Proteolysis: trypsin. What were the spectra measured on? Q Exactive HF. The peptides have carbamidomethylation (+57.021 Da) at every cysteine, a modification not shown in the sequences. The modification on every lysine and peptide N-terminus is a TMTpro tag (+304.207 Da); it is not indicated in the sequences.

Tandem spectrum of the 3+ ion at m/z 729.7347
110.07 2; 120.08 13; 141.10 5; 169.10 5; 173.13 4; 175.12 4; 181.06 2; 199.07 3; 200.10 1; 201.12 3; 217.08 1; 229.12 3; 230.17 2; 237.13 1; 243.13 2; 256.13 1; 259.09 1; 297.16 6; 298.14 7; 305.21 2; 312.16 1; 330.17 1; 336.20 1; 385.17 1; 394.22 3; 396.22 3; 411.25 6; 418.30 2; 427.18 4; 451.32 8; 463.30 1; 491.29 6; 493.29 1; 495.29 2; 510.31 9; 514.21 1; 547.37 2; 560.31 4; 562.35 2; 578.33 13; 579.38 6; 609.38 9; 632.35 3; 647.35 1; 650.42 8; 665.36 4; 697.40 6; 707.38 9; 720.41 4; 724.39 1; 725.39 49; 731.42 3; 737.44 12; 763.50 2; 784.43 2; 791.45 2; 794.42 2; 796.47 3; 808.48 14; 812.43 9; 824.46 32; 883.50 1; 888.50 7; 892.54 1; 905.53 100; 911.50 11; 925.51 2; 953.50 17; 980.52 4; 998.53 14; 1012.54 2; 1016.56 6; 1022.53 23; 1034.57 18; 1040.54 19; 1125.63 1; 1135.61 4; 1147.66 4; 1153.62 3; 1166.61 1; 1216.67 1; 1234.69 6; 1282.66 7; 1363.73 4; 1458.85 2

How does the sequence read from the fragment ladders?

Precursor: m/z 729.7347; charge: 3+; neutral mass: 2186.182 Da.

Reading the y ions from the C-terminus, with water plus a proton (19.018) as the start:
y1 175.12: +156.10 = R
y3 411.25: +236.13 = possibly H + V
y4 510.31: +99.06 = V
y5 609.38: +99.07 = V
y6 737.44: +128.06 = Q
y7 808.48: +71.04 = A
y8 905.53: +97.05 = P
y9 1034.57: +129.04 = E
y10 1147.66: +113.09 = L/I
y11 1234.69: +87.03 = S
y12 1363.73: +129.04 = E
Between the last y ion and the whole peptide (MH+): 823.46 = residues not identified by this step

b series, reading in from the N-terminus, initial value a proton (1.007):
b1 491.29: +490.28 = W with the terminal +304.21
b2 578.33: +87.04 = S
b3 725.39: +147.06 = F
b4 824.46: +99.07 = V
b5 953.50: +129.04 = E
b6 1040.54: +87.04 = S
b7 1153.62: +113.08 = L/I
b8 1282.66: +129.04 = E

These singly charged ions give only part of the sequence: WSFVESLEPAQVV[236.13]R. Any L could be I.

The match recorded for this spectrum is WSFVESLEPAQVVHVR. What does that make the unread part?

HV weighs 236.127, for the gap of 236.13.
The whole peptide comes to 2186.181 Da, against 2186.182 measured.

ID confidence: high
Ions assigned: {"y8": 905.53, "b3": 725.39, "b4": 824.46, "b6-H2O": 1022.53, "b6": 1040.54, "y9": 1034.57, "b5": 953.50, "b15-NH3^2": 998.53, "y7": 808.48, "b2": 578.33, "Imm-F": 120.08, "y6": 737.44, "y4": 510.31, "y5": 609.38, "b3-H2O": 707.38, "b8": 1282.66, "internal EPA": 298.14, "y8-NH3": 888.50, "b1": 491.29, "internal PAQ": 297.16, "y11": 1234.69, "a3": 697.40, "y9-H2O": 1016.56, "y3": 411.25, "internal PA": 169.10, "internal PA-CO": 141.10, "y10": 1147.66, "internal SL-CO": 173.13, "y12": 1363.73, "y1": 175.12, "y6-NH3": 720.41, "b7-H2O": 1135.61, "b2-H2O": 560.31, "internal PAQVVH": 632.35, "a4": 796.47, "internal ES-H2O": 199.07, "internal SL": 201.12, "internal PAQV": 396.22, "internal VE": 229.12, "y3-NH3": 394.22, "b7": 1153.62, "intact tag": 305.21, "Imm-H": 110.07, "internal PAQVV": 495.29, "y7-NH3": 791.45, "a6": 1012.54, "a5": 925.51, "internal LE": 243.13, "internal VH": 237.13, "internal AQ": 200.10, "internal ES": 217.08, "a1": 463.30, "internal VVH": 336.20, "y4-NH3": 493.29, "y11-H2O": 1216.67, "internal ESL": 330.17, "internal ESL-H2O": 312.16, "a7": 1125.63}